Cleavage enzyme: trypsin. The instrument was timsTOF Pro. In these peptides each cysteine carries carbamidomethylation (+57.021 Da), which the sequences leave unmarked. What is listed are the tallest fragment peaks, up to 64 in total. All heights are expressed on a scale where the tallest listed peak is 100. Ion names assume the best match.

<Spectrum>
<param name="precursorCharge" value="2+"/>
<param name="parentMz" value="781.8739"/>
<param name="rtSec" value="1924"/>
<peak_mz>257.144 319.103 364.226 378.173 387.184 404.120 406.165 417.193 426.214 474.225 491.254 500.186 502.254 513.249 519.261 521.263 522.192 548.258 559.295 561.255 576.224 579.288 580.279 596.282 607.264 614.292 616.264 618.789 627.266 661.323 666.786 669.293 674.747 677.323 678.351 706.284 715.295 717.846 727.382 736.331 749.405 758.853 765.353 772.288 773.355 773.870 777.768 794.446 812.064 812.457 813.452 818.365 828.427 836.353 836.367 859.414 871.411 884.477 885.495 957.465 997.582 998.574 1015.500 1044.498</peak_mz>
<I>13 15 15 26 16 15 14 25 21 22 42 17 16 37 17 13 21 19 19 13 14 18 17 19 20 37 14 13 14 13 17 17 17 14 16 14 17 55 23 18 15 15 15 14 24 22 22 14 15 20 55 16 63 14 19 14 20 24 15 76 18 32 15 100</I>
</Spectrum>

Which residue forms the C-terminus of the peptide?
Arginine, symbol R.

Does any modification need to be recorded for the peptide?
None.

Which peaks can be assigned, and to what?
ion	m/z
a(4)	378.173
b(4)	406.165
y(3)	426.214
a(5)	491.254
y(4)	513.249
b(5)	519.261
y(10)++	579.288
y(5)-H2O	596.282
y(5)	614.292
y(12)++	717.846
y(6)	727.382
precursor-NH3++	773.355
b(8)-H2O	818.365
y(7)	828.427
b(8)	836.367
y(8)	957.465
y(9)	1044.498

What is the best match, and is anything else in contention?
GANYLSETLTSHNR
Certainty: very high